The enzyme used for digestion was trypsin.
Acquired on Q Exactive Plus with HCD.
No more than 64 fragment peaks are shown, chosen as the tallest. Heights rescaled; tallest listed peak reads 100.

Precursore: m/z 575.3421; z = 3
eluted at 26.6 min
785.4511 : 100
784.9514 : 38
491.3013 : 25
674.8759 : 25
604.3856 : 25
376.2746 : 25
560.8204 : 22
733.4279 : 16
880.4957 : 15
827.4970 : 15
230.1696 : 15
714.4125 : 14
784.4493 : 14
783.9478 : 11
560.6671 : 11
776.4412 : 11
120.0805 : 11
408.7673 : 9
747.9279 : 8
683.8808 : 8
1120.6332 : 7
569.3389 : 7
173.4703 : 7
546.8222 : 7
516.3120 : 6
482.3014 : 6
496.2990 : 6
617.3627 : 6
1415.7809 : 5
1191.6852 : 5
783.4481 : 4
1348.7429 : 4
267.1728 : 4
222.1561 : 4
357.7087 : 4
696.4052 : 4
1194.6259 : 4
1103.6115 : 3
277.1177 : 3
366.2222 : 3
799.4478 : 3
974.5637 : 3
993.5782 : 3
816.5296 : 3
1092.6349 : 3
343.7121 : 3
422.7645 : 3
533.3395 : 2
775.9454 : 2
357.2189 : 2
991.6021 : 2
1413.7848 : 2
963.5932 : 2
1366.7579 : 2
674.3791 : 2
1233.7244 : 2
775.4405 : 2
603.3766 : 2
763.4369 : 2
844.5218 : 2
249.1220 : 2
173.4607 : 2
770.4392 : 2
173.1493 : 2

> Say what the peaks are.
376.27 y1, 491.30 y2, 604.39 y3, 733.43 y4, 880.50 y5, 993.58 y6, 1191.69 y8, 533.34 b2, 267.17 b2²⁺, 366.22 b4²⁺, 844.52 b5, 422.76 b5²⁺, 496.30 b6²⁺, 1120.63 b7, 560.82 b7²⁺, 1233.72 b8, 617.36 b8²⁺, 1348.74 b9, 674.88 b9²⁺, 516.31 b2-NH3, 714.41 b4-NH3, 357.22 b4-H2O²⁺, 357.71 b4-NH3²⁺, 827.50 b5-NH3, 974.56 b6-NH3, 1103.61 b7-NH3, 816.53 a5, 1092.63 a7, 569.34 p-H2O³⁺, 249.12 int(FE-CO), 277.12 int(FE), 120.08 immonium F, 230.17 cleaved tag

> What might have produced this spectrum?
(tmt)-FRPTIFELDK(tmt)
ID confidence: very strong

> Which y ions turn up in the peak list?
y1, y2, y3, y4, y5, y6 and y8.

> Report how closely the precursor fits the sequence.
Error -1.7 ppm vs. calculated m/z 575.3431.